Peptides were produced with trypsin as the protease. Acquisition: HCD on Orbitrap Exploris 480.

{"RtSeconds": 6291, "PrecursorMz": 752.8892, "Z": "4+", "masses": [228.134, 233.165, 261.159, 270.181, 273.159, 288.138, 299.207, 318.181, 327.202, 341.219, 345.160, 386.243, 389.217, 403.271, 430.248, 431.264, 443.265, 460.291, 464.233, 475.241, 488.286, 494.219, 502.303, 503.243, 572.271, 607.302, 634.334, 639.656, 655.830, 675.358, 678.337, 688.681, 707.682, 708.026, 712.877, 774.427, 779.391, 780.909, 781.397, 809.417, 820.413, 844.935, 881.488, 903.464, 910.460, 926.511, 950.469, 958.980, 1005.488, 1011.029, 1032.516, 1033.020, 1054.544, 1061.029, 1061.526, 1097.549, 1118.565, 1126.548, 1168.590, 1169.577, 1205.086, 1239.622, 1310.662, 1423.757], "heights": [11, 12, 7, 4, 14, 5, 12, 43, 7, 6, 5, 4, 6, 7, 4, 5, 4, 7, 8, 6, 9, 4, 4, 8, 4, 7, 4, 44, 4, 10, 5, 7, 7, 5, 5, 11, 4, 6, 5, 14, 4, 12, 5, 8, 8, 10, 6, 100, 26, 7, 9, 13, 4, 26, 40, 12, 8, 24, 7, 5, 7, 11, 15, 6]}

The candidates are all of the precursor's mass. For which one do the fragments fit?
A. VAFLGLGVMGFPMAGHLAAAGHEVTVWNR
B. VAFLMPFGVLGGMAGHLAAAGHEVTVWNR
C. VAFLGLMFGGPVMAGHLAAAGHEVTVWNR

A: VAFLGLGVMGFPMAGHLAAAGHEVTVWNR. The b and y ion matches total 25 for A, 17 for B and 18 for C.

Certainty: 99%
Annotated peaks: 228.134 (internal GLG) | 233.165 (internal FL-CO) | 261.159 (internal FL) | 270.181 (internal LGV) | 288.138 (internal GVM) | 318.181 (b3) | 327.202 (internal GLGV) | 341.219 (internal LGLG) | 345.160 (internal GVMG) | 389.217 (internal AFLG) | 403.271 (a4) | 431.264 (b4) | 460.291 (a5) | 475.241 (y3) | 488.286 (b5) | 494.219 (internal PMAGH) | 607.302 (y17+++) | 639.656 (y18+++) | 655.830 (y12++) | 675.358 (y5) | 688.681 (y19+++) | 707.682 (y20+++) | 774.427 (y6) | 780.909 (y14++) | 809.417 (y15++) | 844.935 (y16++) | 903.464 (y7) | 910.460 (y17++) | 950.469 (y18-NH3++) | 958.980 (y18++) | 1032.516 (y19++) | 1033.020 (y19++ iso1) | 1061.029 (y20++) | 1061.526 (y20++ iso1) | 1097.549 (y9) | 1126.548 (y21++) | 1168.590 (y10) | 1239.622 (y11) | 1310.662 (y12) | 1423.757 (y13)